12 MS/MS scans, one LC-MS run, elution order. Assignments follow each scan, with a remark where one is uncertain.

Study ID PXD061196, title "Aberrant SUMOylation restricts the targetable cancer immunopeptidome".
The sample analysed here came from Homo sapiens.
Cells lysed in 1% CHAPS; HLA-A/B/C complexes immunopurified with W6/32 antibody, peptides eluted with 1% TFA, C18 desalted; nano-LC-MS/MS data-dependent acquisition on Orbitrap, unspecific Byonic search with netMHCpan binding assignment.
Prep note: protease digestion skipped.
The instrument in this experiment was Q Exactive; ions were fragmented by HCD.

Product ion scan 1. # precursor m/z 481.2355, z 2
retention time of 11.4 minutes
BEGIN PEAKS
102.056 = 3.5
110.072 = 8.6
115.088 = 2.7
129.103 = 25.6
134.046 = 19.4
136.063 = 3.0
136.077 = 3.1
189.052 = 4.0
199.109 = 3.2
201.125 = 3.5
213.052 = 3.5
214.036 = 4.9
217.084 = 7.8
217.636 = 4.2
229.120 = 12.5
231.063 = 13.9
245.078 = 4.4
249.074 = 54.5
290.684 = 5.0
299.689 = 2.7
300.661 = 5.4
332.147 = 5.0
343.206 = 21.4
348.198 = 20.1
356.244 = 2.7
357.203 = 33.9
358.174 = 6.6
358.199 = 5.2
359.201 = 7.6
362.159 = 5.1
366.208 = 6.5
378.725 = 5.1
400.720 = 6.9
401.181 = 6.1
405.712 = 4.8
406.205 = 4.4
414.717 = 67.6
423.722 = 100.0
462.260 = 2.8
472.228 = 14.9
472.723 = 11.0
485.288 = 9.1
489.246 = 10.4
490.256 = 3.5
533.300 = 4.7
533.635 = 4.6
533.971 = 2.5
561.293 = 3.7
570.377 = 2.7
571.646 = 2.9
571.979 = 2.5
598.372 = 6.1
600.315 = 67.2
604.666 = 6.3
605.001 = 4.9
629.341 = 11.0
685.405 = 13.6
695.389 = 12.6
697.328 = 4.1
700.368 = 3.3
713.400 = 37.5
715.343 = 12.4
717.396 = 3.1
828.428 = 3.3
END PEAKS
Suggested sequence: DERAKIDD
Certainty: 0.98
Peak annotations: {"y7++": 423.722, "b7++": 414.717, "b5": 600.315, "y2": 249.074, "b6": 713.400, "b6++": 357.203, "b6-H2O++": 348.198, "y1": 134.046, "parent-H2O++": 472.228, "y2-H2O": 231.063, "a6": 685.405, "b6-H2O": 695.389, "int ID": 229.120, "parent-NH3++": 472.723, "int ERAK": 485.288, "a2": 217.084, "y6++": 359.201, "b3": 401.181, "b5++": 300.661, "y3": 362.159, "b7-H2O++": 405.712, "b2": 245.078, "b7-NH3++": 406.205, "y5": 561.293, "immonium E": 102.056, "int ID-CO": 201.125, "y4": 490.256, "b7": 828.428, "y6-NH3": 700.368, "y6": 717.396, "int RAK": 356.244}

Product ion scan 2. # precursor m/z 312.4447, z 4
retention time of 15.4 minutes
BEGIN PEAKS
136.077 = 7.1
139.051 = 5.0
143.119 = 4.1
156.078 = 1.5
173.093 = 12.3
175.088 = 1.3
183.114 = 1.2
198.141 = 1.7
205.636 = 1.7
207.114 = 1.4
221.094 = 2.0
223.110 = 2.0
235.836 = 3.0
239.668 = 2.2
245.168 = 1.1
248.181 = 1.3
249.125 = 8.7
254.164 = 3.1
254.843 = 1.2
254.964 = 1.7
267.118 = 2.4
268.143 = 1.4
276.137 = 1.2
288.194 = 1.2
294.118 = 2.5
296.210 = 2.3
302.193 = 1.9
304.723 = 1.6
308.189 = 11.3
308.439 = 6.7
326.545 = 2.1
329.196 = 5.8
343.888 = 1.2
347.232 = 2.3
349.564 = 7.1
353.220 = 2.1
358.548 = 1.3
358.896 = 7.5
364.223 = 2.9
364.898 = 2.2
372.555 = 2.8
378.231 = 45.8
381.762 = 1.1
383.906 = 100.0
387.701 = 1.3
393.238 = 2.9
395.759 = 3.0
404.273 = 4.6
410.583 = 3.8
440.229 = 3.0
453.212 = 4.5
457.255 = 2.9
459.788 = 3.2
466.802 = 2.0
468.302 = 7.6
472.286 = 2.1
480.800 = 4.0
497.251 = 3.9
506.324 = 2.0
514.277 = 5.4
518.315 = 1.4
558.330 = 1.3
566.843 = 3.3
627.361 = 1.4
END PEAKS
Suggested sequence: PPRRLLGQRPG
Certainty: 0.95
Peak annotations: {"y10+++": 383.906, "y2": 173.093, "parent-NH3++++": 308.189, "b9+++": 358.896, "parent-NH3++++ isotope": 308.439, "y3": 329.196, "y5": 514.277, "y5-NH3": 497.251, "y10-NH3++": 566.843, "b8++": 459.788, "b4++": 254.164, "b7++": 395.759, "y4-NH3": 440.229, "y4": 457.255, "b5-NH3++": 302.193, "y9-NH3++": 518.315, "y6": 627.361, "b6+++": 245.168}

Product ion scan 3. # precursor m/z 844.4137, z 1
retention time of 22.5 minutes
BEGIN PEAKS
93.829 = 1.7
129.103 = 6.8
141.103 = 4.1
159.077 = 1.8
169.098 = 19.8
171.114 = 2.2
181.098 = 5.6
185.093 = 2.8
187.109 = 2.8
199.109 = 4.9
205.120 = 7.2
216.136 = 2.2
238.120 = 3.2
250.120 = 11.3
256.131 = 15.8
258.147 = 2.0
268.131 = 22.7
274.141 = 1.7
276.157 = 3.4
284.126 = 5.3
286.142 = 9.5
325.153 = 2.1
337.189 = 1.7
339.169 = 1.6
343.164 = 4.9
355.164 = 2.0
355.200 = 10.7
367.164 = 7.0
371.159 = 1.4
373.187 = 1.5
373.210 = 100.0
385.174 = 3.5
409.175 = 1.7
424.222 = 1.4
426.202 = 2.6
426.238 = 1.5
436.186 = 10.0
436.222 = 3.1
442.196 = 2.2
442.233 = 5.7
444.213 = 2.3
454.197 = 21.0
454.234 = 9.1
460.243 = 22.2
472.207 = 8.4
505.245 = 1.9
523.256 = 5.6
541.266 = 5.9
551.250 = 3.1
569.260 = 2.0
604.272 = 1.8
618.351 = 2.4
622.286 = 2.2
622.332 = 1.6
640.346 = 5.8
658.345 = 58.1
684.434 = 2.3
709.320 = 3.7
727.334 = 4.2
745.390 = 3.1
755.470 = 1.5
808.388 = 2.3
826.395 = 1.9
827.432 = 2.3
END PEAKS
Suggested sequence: DAPTSPASV
Certainty: 0.99
Peak annotations: {"y4": 373.210, "y7": 658.345, "int PTS-H2O": 268.131, "y5": 460.243, "b5-H2O": 454.197, "int AP": 169.098, "a3": 256.131, "y4-H2O": 355.200, "int PTS": 286.142, "int PTSPA": 454.234, "b5": 472.207, "y2": 205.120, "b4-H2O": 367.164, "a6": 541.266, "y5-H2O": 442.233, "int PT-H2O": 181.098, "b3": 284.126, "int SPAS": 343.164, "int PT": 199.109, "b8": 727.334, "int AP-CO": 141.103, "b8-H2O": 709.320, "b4": 385.174, "y3": 276.157, "b6-H2O": 551.250, "y2-H2O": 187.109, "int SP": 185.093, "a5": 444.213, "int PT-CO": 171.114, "b7-H2O": 622.286, "y3-H2O": 258.147, "b6": 569.260, "parent-H2O": 826.395, "a2": 159.077}

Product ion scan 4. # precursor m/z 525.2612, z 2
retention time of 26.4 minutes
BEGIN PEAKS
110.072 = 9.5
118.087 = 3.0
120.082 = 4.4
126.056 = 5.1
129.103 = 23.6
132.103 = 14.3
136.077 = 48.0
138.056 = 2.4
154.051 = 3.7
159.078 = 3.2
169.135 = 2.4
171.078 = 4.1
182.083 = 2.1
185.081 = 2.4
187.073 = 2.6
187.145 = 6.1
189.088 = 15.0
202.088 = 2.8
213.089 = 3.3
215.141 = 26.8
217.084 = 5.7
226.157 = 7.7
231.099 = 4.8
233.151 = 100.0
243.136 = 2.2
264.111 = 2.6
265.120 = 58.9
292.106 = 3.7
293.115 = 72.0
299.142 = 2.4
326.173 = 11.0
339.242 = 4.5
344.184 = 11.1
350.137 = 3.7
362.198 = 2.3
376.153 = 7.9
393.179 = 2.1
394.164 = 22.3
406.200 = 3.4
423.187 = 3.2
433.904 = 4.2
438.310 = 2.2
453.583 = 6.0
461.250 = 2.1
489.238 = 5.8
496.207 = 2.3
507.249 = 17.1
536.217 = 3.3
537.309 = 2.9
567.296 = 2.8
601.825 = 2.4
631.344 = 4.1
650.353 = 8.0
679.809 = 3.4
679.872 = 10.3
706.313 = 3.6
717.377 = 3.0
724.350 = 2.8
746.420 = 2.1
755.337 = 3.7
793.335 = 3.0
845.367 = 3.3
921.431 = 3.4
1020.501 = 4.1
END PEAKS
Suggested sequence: unassigned

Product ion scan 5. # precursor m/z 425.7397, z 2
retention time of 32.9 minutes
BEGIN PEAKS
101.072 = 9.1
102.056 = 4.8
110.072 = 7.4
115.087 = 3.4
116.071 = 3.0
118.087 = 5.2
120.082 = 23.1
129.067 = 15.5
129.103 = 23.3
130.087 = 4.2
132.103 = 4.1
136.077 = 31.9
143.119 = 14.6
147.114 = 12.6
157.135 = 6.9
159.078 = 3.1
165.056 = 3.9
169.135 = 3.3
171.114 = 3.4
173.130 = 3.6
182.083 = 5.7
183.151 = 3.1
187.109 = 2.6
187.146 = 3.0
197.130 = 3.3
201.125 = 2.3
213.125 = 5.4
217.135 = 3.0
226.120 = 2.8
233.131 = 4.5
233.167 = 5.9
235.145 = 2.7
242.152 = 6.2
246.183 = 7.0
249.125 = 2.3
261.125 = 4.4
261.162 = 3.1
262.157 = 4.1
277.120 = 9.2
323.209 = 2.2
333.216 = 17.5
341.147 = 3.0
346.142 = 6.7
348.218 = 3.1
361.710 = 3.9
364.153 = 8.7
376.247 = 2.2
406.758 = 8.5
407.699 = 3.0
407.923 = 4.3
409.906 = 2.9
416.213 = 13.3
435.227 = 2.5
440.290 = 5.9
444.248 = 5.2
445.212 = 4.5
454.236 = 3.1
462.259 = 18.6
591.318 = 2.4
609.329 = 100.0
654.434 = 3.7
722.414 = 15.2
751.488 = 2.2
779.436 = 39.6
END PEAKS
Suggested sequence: not identified

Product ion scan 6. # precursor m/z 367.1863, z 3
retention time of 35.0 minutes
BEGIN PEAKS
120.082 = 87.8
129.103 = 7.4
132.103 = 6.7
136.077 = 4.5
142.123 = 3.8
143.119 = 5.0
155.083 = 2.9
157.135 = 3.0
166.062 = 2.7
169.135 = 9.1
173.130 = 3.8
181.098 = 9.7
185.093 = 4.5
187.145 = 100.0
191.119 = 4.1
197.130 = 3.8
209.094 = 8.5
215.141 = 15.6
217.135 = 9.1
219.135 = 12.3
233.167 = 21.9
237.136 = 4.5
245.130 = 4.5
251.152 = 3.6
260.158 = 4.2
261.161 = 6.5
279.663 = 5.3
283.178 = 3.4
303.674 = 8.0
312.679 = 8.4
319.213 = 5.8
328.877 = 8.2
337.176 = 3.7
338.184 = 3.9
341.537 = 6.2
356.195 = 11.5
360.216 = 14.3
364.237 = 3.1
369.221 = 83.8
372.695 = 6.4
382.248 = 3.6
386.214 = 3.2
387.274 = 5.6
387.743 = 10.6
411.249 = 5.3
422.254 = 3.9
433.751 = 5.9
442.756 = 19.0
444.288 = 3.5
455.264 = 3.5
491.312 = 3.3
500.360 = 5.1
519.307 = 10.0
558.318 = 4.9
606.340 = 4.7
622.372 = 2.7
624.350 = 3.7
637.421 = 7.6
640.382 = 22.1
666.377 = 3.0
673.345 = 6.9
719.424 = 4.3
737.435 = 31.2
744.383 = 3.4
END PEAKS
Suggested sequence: unknown

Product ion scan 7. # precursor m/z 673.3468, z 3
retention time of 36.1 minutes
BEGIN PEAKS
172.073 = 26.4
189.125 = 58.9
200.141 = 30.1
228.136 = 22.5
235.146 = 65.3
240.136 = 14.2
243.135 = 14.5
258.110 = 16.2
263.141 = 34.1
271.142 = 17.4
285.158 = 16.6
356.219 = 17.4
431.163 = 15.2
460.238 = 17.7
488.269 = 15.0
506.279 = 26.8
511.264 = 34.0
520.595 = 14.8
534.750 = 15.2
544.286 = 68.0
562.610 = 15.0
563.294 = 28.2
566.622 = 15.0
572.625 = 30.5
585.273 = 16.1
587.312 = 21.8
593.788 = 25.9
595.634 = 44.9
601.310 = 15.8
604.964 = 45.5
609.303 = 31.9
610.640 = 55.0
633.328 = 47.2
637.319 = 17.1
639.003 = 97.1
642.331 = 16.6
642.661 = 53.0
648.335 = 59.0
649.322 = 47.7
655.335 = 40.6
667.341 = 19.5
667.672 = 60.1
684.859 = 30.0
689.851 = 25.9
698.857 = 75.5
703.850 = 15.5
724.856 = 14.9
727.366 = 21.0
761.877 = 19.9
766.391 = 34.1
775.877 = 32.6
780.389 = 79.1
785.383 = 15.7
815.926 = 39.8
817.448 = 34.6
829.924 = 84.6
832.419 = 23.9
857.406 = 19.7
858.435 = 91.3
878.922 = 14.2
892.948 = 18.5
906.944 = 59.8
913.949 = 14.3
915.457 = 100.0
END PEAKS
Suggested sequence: (+42.01)-SRYGRYGGETKVYVGNLG
Certainty: 0.90
Peak annotations: {"b16++": 915.457, "b15++": 858.435, "b14++": 829.924, "b13++": 780.389, "b12++": 698.857, "parent-NH3+++": 667.672, "b16-NH3++": 906.944, "y2": 189.125, "b11++": 649.322, "b12-H2O++": 689.851, "parent-H2O+++": 667.341, "int VGN": 271.142, "y3-H2O": 285.158, "b10++": 585.273, "b9++": 534.750}

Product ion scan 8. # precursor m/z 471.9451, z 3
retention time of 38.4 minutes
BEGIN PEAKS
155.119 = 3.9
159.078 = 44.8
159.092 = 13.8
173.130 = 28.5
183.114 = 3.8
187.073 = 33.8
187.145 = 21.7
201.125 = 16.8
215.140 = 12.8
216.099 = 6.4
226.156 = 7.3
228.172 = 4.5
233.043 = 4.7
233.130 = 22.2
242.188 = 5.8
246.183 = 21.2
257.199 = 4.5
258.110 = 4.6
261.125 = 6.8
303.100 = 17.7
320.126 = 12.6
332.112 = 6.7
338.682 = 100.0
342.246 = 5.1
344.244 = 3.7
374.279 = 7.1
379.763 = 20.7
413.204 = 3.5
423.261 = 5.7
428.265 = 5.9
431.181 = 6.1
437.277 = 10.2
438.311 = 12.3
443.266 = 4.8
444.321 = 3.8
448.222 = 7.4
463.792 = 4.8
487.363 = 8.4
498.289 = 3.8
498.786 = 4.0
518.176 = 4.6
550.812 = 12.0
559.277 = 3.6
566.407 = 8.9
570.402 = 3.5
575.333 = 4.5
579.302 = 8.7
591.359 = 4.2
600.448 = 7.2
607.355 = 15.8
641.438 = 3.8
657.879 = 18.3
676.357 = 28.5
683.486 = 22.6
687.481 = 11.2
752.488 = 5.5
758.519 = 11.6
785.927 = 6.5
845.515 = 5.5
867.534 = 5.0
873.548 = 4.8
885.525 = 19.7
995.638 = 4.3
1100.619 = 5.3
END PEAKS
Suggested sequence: VTLSQPKIVKWD
Certainty: 0.98
Peak annotations: {"a2": 173.130, "y7": 885.525, "y11++": 657.879, "b2": 201.125, "y10++": 607.355, "immonium W": 159.092, "y2": 320.126, "int PKIV": 438.311, "y9++": 550.812, "int PKIVK": 566.407, "y3": 448.222, "y3-NH3++": 216.099, "int PKIVKW": 752.488, "y9": 1100.619, "b8": 867.534, "y7++": 443.266, "y8-NH3++": 498.786, "b2-H2O": 183.114, "y8-H2O++": 498.289}

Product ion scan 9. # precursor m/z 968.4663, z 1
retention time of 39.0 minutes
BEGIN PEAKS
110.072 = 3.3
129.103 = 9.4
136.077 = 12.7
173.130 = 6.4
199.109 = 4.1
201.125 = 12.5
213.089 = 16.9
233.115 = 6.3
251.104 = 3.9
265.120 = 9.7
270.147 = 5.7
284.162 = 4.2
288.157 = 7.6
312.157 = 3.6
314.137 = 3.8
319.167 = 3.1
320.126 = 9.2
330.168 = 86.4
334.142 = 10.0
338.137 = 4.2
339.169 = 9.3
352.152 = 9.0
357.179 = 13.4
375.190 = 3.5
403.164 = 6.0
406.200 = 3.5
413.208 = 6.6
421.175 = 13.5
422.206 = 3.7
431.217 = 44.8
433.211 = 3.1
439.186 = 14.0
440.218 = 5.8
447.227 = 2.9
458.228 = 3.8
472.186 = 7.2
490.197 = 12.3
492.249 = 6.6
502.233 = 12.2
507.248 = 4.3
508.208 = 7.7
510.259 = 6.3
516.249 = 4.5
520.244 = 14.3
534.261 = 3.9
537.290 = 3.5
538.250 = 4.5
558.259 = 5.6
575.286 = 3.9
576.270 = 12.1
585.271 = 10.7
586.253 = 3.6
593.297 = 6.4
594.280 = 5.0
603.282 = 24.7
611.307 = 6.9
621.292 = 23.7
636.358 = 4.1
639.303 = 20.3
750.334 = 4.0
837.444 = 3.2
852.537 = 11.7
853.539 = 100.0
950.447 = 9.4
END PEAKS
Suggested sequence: SLSSYTPDV
Certainty: 0.98
Peak annotations: {"y3": 330.168, "y4": 431.217, "b6-H2O": 621.292, "b6": 639.303, "int PD": 213.089, "b5-H2O": 520.244, "int SSYT": 439.186, "b4-H2O": 357.179, "immonium Y": 136.077, "b2": 201.125, "y5-H2O": 576.270, "int SYT-H2O": 334.142, "int YT": 265.120, "parent-H2O": 950.447, "int SSY-H2O": 320.126, "int SYT": 352.152, "b3": 288.157, "a6": 611.307, "y4-H2O": 413.208, "a2": 173.130, "a5": 510.259, "y2": 233.115, "y5": 594.280, "b5": 538.250, "int SSY": 338.137, "int TP": 199.109, "y7-H2O": 750.334, "int SY": 251.104, "int TPD": 314.137, "y3-H2O": 312.157, "b4": 375.190}

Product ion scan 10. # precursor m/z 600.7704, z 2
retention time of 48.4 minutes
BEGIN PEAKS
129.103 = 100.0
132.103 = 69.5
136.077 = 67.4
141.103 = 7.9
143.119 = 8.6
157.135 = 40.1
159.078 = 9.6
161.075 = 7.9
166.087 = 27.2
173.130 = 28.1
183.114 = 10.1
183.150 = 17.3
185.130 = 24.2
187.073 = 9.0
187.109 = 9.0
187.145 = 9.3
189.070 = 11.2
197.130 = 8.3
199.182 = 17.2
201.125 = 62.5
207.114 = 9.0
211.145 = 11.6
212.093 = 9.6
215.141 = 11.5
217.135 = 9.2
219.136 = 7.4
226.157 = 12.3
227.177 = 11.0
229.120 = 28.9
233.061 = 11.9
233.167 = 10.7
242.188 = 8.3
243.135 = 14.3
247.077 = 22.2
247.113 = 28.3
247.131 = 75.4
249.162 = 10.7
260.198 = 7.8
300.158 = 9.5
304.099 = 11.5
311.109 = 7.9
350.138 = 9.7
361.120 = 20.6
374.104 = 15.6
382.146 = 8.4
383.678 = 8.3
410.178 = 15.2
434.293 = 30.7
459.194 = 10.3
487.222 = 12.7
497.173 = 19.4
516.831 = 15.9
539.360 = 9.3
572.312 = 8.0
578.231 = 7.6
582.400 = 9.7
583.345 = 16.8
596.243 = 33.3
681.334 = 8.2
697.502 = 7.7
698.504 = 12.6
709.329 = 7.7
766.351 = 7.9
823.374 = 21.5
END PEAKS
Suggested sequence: VM(+15.99)YADIGGMDI
Certainty: 0.99
Peak annotations: {"y2": 247.131, "y1": 132.103, "immonium Y": 136.077, "b5": 596.243, "y2-H2O": 229.120, "b2": 247.113, "b8": 823.374, "int GGMD": 361.120, "int M(+15.99)YAD": 497.173, "b3": 410.178, "int GMD": 304.099, "b2-CH4SO": 183.114, "int YAD": 350.138, "int ADI": 300.158, "int M(+15.99)YA": 382.146, "a6": 681.334, "b7": 766.351, "b6": 709.329, "b5-H2O": 578.231}

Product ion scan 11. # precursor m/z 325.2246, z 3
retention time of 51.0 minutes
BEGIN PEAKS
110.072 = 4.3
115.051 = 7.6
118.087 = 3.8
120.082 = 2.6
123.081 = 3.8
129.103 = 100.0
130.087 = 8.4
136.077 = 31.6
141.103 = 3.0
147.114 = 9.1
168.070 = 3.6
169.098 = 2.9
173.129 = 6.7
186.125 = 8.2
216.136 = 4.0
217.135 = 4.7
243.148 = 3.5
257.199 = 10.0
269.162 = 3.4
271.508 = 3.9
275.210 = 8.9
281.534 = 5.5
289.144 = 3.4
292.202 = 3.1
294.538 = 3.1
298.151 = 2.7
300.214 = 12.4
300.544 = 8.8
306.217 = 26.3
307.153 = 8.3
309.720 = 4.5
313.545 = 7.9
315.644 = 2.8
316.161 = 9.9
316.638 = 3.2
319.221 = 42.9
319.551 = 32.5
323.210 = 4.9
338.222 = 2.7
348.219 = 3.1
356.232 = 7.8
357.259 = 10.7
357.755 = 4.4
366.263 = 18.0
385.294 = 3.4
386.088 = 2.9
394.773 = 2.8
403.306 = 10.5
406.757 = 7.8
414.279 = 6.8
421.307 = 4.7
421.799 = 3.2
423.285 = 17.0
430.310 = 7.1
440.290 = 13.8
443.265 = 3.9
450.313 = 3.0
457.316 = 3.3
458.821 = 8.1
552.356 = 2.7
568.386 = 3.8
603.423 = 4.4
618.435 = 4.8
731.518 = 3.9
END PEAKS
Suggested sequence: GGKLSKKKK
Certainty: 0.99
Peak annotations: {"y1-H2O": 129.103, "parent-H2O+++": 319.221, "parent-NH3+++": 319.551, "y8+++": 306.217, "y6++": 366.263, "y6-H2O++": 357.259, "y3": 403.306, "y2-H2O": 257.199, "y1": 147.114, "y2": 275.210, "y1-NH3": 130.087, "y8++": 458.821, "b4": 356.232, "b2": 115.051, "y7++": 430.310, "b8++": 414.279, "y5": 618.435, "y7-H2O++": 421.307, "y5++": 309.720, "b5": 443.265, "y6": 731.518, "b3": 243.148, "y3-H2O": 385.294, "int KLSK": 457.316, "y7-NH3++": 421.799, "y8-NH3++": 450.313, "b4-H2O": 338.222}

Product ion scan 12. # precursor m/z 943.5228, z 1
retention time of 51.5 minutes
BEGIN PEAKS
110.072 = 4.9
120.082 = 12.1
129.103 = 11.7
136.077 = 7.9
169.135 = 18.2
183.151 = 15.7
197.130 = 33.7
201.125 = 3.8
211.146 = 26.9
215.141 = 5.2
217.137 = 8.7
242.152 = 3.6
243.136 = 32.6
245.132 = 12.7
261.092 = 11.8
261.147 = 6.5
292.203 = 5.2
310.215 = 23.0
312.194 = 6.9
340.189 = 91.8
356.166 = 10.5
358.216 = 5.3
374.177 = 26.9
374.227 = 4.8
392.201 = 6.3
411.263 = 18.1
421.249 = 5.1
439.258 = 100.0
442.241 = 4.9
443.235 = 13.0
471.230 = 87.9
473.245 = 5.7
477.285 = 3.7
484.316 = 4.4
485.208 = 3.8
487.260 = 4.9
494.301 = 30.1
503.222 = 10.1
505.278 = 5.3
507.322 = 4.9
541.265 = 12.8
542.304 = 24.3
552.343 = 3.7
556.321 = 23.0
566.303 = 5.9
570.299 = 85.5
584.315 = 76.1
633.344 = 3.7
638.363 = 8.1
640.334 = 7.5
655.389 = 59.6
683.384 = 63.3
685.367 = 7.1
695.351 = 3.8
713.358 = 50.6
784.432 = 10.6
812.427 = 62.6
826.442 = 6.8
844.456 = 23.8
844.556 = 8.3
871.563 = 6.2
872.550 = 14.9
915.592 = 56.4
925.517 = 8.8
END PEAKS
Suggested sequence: VPLEMLEI
Certainty: 0.95
Peak annotations: {"b4": 439.258, "int PLE": 340.189, "int PLEM": 471.230, "b5": 570.299, "int PLEML": 584.315, "b6": 683.384, "b7": 812.427, "a6": 655.389, "int PLEMLE": 713.358, "b2": 197.130, "y2-H2O": 243.136, "int LEM": 374.177, "a5": 542.304, "y7": 844.456, "b3": 310.215, "a2": 169.135, "a4": 411.263, "a7": 784.432, "int LEM-H2O": 356.166, "int EMLE": 503.222, "parent-H2O": 925.517, "y7-H2O": 826.442, "y2": 261.147, "y4": 505.278, "b4-H2O": 421.249, "y4-H2O": 487.260, "y3": 374.227}